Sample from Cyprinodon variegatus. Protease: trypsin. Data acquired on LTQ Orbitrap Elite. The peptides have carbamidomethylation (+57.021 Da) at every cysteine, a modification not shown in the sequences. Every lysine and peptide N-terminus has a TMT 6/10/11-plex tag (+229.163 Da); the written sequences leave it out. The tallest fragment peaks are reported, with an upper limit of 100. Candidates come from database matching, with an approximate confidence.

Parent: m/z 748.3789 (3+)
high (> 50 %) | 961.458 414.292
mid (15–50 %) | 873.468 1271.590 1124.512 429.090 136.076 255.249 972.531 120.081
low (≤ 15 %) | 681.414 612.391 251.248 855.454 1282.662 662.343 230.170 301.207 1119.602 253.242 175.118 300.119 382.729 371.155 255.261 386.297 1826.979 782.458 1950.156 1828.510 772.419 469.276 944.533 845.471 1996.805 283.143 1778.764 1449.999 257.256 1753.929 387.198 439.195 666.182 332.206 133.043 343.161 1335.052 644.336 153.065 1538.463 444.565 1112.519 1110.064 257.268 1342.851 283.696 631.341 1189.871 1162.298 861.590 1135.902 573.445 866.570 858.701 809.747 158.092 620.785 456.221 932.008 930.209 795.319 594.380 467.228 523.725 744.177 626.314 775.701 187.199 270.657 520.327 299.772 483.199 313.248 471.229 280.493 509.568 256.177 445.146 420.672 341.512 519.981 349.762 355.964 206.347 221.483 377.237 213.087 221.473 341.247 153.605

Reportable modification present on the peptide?
None.

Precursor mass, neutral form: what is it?
2242.115 Da; that is (m/z − 1.00728) times 3.

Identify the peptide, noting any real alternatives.
1. AIPTCTVFYPSDAVSTER (firm, 99%)

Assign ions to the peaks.
175.118 (y1 +R), 662.343 (y6), 961.458 (y9 +PSD), 1124.512 (y10 +Y), 1271.590 (y11 +F), 301.207 (b1 +A), 414.292 (b2 +I), 612.391 (b4 +PT), 772.419 (b5 +C), 873.468 (b6 +T), 972.531 (b7 +V), 1119.602 (b8 +F), 1282.662 (b9 +Y), 158.092 (y1-NH3), 387.198 (y3-H2O), 644.336 (y6-H2O), 594.380 (b4-H2O), 855.454 (b6-H2O), 386.297 (a2), 845.471 (a6), 944.533 (a7), 300.119 (internal PSD), 371.155 (internal PSDA), 120.081 (Imm-F), 133.043 (Imm-C(cam)), 136.076 (Imm-Y), 230.170 (whole tag)

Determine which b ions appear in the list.
b1, b2, b4, b5, b6, b7, b8 and b9.

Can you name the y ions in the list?
y1, y6, y9, y10 and y11.